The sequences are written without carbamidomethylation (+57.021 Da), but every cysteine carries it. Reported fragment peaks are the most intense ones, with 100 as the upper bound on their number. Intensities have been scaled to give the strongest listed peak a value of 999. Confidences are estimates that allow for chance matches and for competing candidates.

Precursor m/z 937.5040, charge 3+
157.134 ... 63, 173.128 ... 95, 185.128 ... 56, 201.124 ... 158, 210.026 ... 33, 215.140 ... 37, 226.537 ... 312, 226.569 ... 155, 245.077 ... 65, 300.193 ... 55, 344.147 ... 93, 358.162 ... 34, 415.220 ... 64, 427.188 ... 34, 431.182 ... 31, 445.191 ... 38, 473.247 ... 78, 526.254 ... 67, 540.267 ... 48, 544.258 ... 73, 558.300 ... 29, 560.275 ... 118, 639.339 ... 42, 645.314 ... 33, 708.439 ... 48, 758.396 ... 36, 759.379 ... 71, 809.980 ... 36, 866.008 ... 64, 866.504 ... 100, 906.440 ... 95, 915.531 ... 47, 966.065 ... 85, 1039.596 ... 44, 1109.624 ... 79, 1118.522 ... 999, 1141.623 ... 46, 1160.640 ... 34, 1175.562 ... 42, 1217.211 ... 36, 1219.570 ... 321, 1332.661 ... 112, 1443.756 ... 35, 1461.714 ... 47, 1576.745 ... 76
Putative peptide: ALENTGM[+15.9949]FTVLSDIHRPVAGLLNVAR
Probability: 0.90
Other candidates: none in contention
Mods: oxidation on M7
Precursor mass error: -0.3 ppm
Cleavages seen: 7 of 25
Source protein: Glutamate decarboxylase (FOMPIDRAFT_1056929, S8ESI2)
Protein positions: 377-402
Observed mass: 2809.490 Da
Order not fixed by the main ion series: A1-L2, E3-T5, G6-M7, L11-D13, I14-R26
Ion assignments:
- 866.504: y16^2 13C
- 966.065: y18^2
- 1109.624: y21-CH4SO^2
- 866.008: y16^2
- 157.134: a2
- 185.128: b2
- 708.439: y13^2
- 915.531: y17^2
- 1141.623: y21^2
- 1039.596: y19^2
- 1175.562: b11-H2O

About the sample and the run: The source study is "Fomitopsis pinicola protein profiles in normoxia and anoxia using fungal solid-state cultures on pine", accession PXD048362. Sample from Fomitopsis pinicola. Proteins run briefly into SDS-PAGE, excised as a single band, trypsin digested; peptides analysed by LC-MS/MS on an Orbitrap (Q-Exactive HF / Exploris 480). Proteins were cut into peptides with trypsin. Analysis was carried out on Orbitrap Exploris 480.